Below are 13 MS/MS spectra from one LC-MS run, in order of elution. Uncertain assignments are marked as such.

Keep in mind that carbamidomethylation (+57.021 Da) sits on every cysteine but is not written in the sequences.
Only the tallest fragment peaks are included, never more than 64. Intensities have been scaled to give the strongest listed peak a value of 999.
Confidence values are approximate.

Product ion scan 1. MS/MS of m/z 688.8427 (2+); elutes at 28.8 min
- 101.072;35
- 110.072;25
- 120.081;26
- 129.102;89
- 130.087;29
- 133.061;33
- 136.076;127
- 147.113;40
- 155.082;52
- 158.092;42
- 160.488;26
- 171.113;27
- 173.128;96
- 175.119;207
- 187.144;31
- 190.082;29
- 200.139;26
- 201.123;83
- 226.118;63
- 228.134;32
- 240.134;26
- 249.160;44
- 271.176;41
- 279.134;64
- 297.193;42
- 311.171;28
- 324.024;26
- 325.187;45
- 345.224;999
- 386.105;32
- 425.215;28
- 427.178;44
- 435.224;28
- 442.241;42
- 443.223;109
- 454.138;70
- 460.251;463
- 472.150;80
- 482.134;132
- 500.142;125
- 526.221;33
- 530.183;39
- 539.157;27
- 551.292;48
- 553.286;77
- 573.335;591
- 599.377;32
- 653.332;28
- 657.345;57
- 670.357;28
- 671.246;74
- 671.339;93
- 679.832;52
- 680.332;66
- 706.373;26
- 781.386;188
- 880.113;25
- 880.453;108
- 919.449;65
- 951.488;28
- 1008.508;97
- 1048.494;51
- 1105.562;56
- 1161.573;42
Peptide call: VGDPGAVTEYNVR (confidence 99%)
Mods: none | Bonds covered: 8 of 12 | Order not fixed by the main ion series: V1-D3, Y10-V12
Labelled peaks: 129.10 a2, 136.08 imm Y, 158.09 y1-NH3, 175.12 y1, 226.12 internal-PGA, 228.13 internal-GAV, 325.19 internal-PGAV, 551.29 y4, 553.29 y10++, 679.83 precursor-H2O++, 680.33 y5, 781.39 y6, 880.45 y7, 951.49 y8, 1008.51 y9, 1105.56 y10

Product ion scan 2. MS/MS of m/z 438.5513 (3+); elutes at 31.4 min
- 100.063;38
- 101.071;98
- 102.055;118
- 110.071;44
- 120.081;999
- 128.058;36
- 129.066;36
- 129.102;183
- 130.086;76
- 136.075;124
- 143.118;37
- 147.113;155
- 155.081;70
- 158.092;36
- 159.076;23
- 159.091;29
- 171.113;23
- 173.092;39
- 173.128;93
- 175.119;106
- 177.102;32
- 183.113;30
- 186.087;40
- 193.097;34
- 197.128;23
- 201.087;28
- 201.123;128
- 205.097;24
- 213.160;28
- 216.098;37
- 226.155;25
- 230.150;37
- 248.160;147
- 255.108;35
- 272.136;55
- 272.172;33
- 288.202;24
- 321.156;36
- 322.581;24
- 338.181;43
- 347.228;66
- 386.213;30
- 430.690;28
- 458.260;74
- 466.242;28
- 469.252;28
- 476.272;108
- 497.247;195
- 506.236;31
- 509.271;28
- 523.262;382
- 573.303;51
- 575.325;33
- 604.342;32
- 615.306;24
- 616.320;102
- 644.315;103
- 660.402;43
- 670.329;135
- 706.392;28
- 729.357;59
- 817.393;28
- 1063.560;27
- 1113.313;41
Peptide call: DRPQFFGQYR (confidence 99%)
Mods: none | Bonds covered: 7 of 9 | Order not fixed by the main ion series: D1-R2, P3-Q4
Labelled peaks: 101.07 imm Q, 120.08 imm F, 128.06 b2-NH3++, 136.08 imm Y, 158.09 y1-NH3, 175.12 y1, 177.10 internal-FG-CO, 186.09 internal-GQ, 205.10 internal-FG, 255.11 b2-NH3, 272.14 b2, 321.16 y2-NH3, 338.18 y2, 466.24 y3, 469.25 a4, 497.25 b4, 506.24 y4-NH3, 523.26 y4, 616.32 a5, 644.32 b5, 670.33 y5, 817.39 y6

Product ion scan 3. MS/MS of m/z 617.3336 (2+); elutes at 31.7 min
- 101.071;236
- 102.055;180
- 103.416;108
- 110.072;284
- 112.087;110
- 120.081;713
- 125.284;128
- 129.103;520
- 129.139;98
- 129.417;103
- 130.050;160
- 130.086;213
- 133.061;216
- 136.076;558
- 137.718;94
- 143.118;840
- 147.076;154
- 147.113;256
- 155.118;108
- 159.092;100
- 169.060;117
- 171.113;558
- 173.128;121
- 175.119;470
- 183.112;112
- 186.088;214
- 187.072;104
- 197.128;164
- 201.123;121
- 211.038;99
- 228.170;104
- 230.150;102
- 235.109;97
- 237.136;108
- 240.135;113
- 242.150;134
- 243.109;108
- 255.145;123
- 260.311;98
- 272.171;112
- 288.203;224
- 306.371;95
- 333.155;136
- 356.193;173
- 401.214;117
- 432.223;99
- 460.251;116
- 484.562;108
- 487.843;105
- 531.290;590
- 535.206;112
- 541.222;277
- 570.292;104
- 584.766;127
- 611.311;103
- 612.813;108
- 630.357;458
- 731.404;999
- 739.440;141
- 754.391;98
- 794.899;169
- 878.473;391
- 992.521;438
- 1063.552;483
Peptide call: AVANFTVASTPR (confidence 99%)
Mods: none | Bonds covered: 9 of 11 | Order not fixed by the main ion series: A1-V2, S9-T10
Labelled peaks: 112.09 imm R-NH3, 120.08 imm F, 143.12 a2, 171.11 b2, 173.13 internal-TV-CO, 175.12 y1, 183.11 internal-TV-H2O, 186.09 internal-AN, 201.12 internal-TV, 242.15 b3, 255.15 y2-NH3, 272.17 y2, 333.16 internal-ANF, 356.19 b4, 432.22 internal-VANF, 460.25 y4, 531.29 y5, 630.36 y6, 731.40 y7, 878.47 y8, 992.52 y9, 1063.55 y10

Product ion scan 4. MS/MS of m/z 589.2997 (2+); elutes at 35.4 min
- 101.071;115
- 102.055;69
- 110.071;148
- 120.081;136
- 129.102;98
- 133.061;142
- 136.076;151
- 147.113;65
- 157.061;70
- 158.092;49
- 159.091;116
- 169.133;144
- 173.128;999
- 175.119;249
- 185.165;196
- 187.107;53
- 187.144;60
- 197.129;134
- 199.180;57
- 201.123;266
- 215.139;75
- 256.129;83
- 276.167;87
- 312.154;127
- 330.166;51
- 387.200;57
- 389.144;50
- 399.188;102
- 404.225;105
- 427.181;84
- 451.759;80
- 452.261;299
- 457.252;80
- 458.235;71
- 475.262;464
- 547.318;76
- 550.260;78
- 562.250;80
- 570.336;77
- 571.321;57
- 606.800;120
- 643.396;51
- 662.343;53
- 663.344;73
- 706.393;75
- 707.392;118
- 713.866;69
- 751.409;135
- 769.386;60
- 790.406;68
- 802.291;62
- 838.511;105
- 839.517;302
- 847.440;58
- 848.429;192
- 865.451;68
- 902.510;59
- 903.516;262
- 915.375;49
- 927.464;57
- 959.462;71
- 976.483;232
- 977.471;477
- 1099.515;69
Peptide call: SLEN[Ammonia-loss]YIAQTR (confidence 40%); something unlisted (confidence 60%)
Labelled peaks: 101.07 imm Q, 102.06 imm E, 136.08 imm Y, 158.09 y1-NH3, 173.13 a2, 175.12 y1, 201.12 b2, 276.17 y2, 312.15 b3-H2O, 330.17 b3, 387.20 y3-NH3, 399.19 a4, 404.23 y3, 427.18 b4, 457.25 y4-H2O, 458.24 y4-NH3, 475.26 y4, 570.34 y5-H2O, 571.32 y5-NH3, 751.41 y6, 848.43 y7, 959.46 y8-H2O, 977.47 y8

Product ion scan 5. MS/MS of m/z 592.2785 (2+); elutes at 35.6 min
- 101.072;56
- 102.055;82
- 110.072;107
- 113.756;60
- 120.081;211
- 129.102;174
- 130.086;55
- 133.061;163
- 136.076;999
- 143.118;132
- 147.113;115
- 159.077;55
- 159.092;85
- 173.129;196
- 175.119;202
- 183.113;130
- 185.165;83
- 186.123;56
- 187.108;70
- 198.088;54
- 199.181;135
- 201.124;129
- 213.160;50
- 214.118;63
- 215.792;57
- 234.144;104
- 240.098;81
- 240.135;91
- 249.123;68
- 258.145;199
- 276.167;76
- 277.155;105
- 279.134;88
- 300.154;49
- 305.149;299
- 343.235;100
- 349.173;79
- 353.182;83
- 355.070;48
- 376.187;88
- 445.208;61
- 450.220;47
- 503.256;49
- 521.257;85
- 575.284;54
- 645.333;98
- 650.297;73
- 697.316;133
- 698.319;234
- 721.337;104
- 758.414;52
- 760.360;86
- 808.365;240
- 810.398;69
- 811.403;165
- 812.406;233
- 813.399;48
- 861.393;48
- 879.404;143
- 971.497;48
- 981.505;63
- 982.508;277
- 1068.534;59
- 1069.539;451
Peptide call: [Formyl]-LYASAEATDSK (confidence 80%); something unlisted (confidence 20%)
Labelled peaks: 102.06 imm E, 129.10 y1-H2O, 130.09 y1-NH3, 136.08 imm Y, 147.11 y1, 234.14 y2, 277.16 a2, 305.15 b2, 349.17 y3, 376.19 b3, 445.21 b4-H2O, 450.22 y4, 521.26 y5, 650.30 y6, 721.34 y7, 808.37 y8, 861.39 y9-H2O, 879.40 y9

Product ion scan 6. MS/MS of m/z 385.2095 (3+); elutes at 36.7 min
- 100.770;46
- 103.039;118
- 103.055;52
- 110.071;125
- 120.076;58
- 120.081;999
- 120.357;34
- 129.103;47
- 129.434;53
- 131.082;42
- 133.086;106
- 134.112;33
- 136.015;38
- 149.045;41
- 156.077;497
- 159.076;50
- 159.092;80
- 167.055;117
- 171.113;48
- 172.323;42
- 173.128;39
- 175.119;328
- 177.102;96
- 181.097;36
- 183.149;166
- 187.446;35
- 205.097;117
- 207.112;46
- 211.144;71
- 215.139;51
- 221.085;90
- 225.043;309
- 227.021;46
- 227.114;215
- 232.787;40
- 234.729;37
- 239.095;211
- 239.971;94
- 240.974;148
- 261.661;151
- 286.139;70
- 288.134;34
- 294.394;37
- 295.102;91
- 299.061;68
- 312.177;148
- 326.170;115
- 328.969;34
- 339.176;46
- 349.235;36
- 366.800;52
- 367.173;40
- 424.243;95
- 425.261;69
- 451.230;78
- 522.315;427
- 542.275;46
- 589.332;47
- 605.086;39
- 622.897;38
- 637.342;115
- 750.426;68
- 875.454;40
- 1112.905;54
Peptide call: FGTPLDPLHR picked at isotope +1 (confidence 99%)
Mods: none | Bonds covered: 8 of 9 | Order not fixed by the main ion series: F1-G2
Labelled peaks: 110.07 imm H, 120.08 imm F, 131.08 internal-GT-CO, 159.08 internal-GT, 175.12 y1, 177.10 a2, 183.15 internal-PL-CO, 205.10 b2, 211.14 internal-PL, 261.66 y4++, 288.13 b3-H2O, 312.18 y2, 326.17 internal-PLD, 424.24 y7++, 425.26 y3, 522.32 y4, 637.34 y5, 750.43 y6

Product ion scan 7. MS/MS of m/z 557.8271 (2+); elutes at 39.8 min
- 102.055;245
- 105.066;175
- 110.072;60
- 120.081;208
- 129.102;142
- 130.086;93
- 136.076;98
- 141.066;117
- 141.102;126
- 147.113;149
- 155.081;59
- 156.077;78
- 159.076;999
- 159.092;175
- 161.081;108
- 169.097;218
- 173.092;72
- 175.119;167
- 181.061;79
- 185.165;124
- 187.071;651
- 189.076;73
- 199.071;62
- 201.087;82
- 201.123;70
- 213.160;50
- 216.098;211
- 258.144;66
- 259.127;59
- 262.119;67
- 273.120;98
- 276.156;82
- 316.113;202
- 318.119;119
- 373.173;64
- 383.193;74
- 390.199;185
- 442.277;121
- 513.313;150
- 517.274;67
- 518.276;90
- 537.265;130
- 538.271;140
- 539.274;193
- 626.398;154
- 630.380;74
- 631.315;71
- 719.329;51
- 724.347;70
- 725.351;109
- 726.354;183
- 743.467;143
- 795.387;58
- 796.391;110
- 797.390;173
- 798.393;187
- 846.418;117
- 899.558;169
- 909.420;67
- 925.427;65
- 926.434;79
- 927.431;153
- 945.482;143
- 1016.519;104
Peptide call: SQGVLAVEALK (confidence 85%); something unlisted (confidence 15%)
Mods: none | Bonds covered: 5 of 10 | Order not fixed by the main ion series: S1-Q2, A6-L10
Labelled peaks: 102.06 imm E, 129.10 y1-H2O, 130.09 y1-NH3, 147.11 y1, 199.07 b2-NH3, 216.10 b2, 273.12 b3, 630.38 y6, 743.47 y7, 899.56 y9

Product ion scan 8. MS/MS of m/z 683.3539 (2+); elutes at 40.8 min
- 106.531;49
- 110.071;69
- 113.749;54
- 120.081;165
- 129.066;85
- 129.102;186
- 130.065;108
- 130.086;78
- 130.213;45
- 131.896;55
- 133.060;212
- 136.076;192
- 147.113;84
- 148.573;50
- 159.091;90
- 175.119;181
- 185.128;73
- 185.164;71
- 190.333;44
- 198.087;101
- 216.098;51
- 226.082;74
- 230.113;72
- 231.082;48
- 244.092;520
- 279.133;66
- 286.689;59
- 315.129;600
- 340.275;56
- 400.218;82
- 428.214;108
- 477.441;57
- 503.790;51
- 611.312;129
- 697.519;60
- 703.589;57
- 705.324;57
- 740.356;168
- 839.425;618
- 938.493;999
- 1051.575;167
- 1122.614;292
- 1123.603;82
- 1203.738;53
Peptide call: N[Deamidated]QAIVVETTAYR (confidence 75%); NQ[Deamidated]AIVVETTAYR (confidence 25%)
Labelled peaks under the best match: 136.08 imm Y, 175.12 y1, 185.13 internal-AI, 216.10 a2, 226.08 b2-H2O, 244.09 b2, 315.13 b3, 400.22 a4, 428.21 b4, 611.31 y5, 740.36 y6, 839.43 y7, 938.49 y8, 1051.58 y9, 1122.61 y10

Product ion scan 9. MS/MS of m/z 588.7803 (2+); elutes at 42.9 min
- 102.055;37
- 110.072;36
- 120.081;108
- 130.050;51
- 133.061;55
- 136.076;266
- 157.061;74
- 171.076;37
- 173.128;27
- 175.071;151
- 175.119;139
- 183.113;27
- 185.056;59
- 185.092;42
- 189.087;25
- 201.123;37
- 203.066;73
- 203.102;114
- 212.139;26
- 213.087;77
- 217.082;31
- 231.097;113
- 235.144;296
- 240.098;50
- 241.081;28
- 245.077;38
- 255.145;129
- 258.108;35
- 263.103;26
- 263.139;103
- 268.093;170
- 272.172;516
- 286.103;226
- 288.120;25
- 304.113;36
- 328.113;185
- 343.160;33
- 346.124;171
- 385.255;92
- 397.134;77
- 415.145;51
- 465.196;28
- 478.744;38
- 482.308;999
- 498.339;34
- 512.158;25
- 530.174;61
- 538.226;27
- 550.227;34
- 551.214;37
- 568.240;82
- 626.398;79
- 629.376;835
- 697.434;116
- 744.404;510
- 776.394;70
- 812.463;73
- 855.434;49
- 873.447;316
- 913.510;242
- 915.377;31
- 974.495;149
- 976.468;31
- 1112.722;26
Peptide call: DSTEDFPIPR (confidence 99%)
Mods: none | Bonds covered: 8 of 9 | Order not fixed by the main ion series: D1-S2
Labelled peaks: 102.06 imm E, 120.08 imm F, 171.08 internal-ST-H2O, 175.07 a2, 175.12 y1, 185.06 b2-H2O, 189.09 internal-ST, 203.07 b2, 203.10 internal-TE-CO, 213.09 internal-TE-H2O, 217.08 internal-ED-CO, 231.10 internal-TE, 245.08 internal-ED, 255.15 y2-NH3, 263.10 internal-DF, 272.17 y2, 286.10 b3-H2O, 304.11 b3, 328.11 internal-TED-H2O, 346.12 internal-TED, 385.26 y3, 415.15 b4-H2O, 478.74 y8-H2O++, 482.31 y4, 530.17 b5-H2O, 629.38 y5, 744.40 y6, 855.43 y7-H2O, 873.45 y7, 974.50 y8

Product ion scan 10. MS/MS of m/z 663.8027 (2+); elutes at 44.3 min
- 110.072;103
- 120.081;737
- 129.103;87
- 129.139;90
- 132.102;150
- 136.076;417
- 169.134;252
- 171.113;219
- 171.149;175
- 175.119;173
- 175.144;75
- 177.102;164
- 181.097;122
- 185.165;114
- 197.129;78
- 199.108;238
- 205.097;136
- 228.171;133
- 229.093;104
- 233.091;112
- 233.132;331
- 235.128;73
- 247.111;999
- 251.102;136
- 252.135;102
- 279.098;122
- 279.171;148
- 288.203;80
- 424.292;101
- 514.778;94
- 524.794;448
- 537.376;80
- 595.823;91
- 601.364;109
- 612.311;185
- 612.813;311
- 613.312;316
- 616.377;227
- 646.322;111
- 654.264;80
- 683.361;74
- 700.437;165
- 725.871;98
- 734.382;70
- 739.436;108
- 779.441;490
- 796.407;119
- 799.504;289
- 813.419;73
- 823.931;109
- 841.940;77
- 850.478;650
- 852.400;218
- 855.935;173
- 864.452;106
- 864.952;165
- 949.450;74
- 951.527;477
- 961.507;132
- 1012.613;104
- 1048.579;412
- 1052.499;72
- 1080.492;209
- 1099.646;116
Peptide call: VVGSWHGEPMPM (confidence 35%); something unlisted (confidence 65%)
Labelled peaks: 110.07 imm H, 171.15 a2, 228.17 a3, 247.11 y2, 852.40 b8, 949.45 b9, 1052.50 a10, 1080.49 b10

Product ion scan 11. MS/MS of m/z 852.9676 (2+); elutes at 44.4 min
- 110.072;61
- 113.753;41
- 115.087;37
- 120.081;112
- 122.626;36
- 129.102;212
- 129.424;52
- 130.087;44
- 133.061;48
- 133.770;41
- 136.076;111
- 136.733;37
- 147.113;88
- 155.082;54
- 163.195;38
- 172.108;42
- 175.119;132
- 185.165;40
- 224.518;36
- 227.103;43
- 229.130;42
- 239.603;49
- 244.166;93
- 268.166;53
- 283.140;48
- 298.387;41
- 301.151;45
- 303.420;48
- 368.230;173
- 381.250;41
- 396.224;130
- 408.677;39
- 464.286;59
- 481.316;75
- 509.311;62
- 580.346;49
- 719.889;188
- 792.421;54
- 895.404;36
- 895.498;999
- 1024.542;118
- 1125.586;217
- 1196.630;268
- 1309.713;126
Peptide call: AGPGLLATEPPPTAGSIR (confidence 90%)
Mods: none | Bonds covered: 7 of 17 | Order not fixed by the main ion series: A1-G4, P10-I17
Labelled peaks: 155.08 internal-GP, 175.12 y1, 227.10 internal-EP, 268.17 internal-PGL, 283.14 b4, 368.23 a5, 381.25 internal-PGLL, 396.22 b5, 481.32 a6, 509.31 b6, 580.35 b7, 792.42 b9-H2O, 895.50 y9, 1024.54 y10, 1125.59 y11, 1196.63 y12, 1309.71 y13

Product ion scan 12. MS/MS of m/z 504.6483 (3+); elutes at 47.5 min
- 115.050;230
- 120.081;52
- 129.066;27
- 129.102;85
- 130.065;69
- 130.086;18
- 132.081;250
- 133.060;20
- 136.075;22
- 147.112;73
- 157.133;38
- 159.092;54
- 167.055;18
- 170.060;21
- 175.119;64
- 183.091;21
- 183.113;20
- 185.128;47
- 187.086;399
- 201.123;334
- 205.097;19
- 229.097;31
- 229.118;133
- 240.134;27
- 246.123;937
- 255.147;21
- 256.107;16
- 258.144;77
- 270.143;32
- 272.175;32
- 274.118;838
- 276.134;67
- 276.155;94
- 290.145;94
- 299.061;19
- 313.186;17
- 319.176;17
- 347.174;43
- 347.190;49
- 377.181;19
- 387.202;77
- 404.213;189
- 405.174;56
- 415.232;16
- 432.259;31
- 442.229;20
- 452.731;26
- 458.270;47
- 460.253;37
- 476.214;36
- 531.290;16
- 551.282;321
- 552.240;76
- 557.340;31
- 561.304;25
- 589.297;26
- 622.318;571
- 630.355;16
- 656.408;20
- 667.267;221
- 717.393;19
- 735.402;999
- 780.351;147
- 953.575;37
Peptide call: LAVFKPTVVVSVPR (confidence 65%); something unlisted (confidence 35%)
Labelled peaks: 120.08 imm F, 157.13 a2, 175.12 y1, 185.13 b2, 255.15 y2-NH3, 272.18 y2, 458.27 y4, 557.34 y5, 656.41 b6, 953.58 y9

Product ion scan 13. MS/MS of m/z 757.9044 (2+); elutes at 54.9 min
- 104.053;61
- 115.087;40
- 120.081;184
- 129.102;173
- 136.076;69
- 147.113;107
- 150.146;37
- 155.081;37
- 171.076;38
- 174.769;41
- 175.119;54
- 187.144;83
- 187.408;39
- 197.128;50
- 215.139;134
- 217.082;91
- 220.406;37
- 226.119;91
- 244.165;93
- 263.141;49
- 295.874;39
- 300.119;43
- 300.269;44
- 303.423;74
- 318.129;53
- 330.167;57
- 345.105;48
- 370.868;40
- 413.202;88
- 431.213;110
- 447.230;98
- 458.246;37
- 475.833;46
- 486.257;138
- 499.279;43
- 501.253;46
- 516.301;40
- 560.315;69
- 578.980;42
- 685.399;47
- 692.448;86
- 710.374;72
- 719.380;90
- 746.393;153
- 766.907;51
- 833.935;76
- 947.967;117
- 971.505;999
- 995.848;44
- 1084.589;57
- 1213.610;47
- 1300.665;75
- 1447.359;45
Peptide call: LTSELPQWLSANR (confidence 99%)
Mods: none | Bonds covered: 7 of 12 | Order not fixed by the main ion series: L1-T2, S3-E4, P6-Q7, S10-N12
Labelled peaks: 175.12 y1, 187.14 a2, 197.13 b2-H2O, 215.14 b2, 217.08 internal-SE, 226.12 internal-PQ, 300.12 internal-TSE-H2O, 318.13 internal-TSE, 330.17 internal-SEL, 413.20 b4-H2O, 431.21 b4, 447.23 y4, 486.26 y8++, 560.32 y5, 746.39 y6, 971.51 y8, 1084.59 y9, 1300.67 y11

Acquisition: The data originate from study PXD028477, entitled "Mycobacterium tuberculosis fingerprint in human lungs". The study's record names Homo sapiens and Mycobacterium tuberculosis H37Rv. Sample conditions: material: exhaled breath condensate; extract: total protein, trypsin digest. The protease here was trypsin. The mass spectrometer was Q Exactive HF-X.